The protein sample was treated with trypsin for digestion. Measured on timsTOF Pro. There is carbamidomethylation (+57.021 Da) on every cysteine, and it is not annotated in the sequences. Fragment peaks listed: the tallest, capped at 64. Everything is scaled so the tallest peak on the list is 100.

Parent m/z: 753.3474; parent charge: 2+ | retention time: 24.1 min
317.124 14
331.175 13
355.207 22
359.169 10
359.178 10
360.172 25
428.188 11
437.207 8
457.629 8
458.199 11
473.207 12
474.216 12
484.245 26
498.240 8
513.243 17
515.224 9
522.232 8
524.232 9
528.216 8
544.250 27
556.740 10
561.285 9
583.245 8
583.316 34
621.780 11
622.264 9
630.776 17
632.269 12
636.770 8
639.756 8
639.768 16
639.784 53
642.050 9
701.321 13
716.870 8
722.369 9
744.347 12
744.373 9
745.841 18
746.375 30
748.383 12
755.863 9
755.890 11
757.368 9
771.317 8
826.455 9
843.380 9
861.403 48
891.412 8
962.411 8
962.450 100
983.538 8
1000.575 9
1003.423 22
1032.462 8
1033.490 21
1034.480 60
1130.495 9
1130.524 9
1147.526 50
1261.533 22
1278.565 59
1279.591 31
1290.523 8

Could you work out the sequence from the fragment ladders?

The precursor appears at m/z 753.3474 with charge 2+; its neutral mass is 1504.680 Da.

y-ion series, C-terminus onward, starting at 19.018 (water plus a proton):
y? 355.207: +336.189 = residues not identified by this step
y? 484.245: +129.038 = E
y? 583.316: +99.071 = V
y? 746.375: +163.059 = Y
y? 861.403: +115.028 = D
y? 962.450: +101.047 = T
y? 1033.490: +71.040 = A
y? 1147.526: +114.036 = N
y? 1278.565: +131.039 = M
The gap from the last y ion to the whole peptide (MH+) is 227.12, which corresponds to maybe A + R, or L/I + N, or Q + V; order not shown

b ladder (N-terminus first), start = proton (1.007):
b? 359.178: +358.171 = residues not identified by this step
b? 473.207: +114.029 = N
b? 544.250: +71.043 = A

These steps get as far as [227.12 Da]MNATDYVE[336.189 Da], leaving the gaps open.

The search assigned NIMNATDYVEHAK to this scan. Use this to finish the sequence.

227.12 Da is NI, whose residues add up to 227.127.
336.189 Da is HAK, whose residues add up to 336.191.
Whole peptide: calculated 1504.698 Da, measured 1504.680.

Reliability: 99%
Matched peaks: internal-MNA at 317.124 | a3 at 331.175 | y3 at 355.207 | internal-IMN at 359.169 | b3 at 359.178 | b4 at 473.207 | y4 at 484.245 | b5 at 544.250 | y5 at 583.316 | y11-H2O++ at 630.776 | y11++ at 639.784 | p-H2O++ at 744.347 | y6 at 746.375 | y7-H2O at 843.380 | y7 at 861.403 | y8 at 962.450 | y9 at 1033.490 | y10-NH3 at 1130.495 | y10 at 1147.526 | y11-NH3 at 1261.533 | y11 at 1278.565